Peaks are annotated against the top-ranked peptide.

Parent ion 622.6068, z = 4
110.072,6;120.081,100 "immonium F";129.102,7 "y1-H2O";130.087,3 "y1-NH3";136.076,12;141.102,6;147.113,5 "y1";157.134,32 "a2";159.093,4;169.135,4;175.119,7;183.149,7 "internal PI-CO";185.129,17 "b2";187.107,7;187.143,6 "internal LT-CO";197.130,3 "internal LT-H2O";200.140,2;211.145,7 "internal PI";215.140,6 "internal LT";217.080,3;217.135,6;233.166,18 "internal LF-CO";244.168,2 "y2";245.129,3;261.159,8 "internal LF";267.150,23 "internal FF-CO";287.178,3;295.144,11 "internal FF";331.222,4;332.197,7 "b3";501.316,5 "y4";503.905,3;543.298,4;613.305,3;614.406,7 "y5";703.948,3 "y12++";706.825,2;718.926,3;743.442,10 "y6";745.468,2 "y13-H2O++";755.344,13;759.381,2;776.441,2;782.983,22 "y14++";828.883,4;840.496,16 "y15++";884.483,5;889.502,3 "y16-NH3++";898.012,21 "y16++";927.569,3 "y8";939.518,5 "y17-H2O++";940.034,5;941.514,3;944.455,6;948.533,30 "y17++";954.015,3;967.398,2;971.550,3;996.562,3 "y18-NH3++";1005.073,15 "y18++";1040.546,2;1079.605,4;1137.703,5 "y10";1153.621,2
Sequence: ALFFLTDDGTLRPIAIELTRPK (0.99)
Formula: C115H187N29O32
Precursor mass error: +3.4 ppm
Explained intensity: 75%
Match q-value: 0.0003
Species: Triticum aestivum
Precursor neutral mass: 2486.398 Da
Residues whose order the peaks leave open: A1-L2, G9-T10, L11-R12, P13-I14, A15-I16, T19-R20

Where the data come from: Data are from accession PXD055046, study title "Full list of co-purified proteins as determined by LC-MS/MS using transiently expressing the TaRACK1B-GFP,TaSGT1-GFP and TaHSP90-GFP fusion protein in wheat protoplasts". Species sampled: Triticum aestivum. Digestion of the proteins employed trypsin. Ion dissociation was performed by HCD.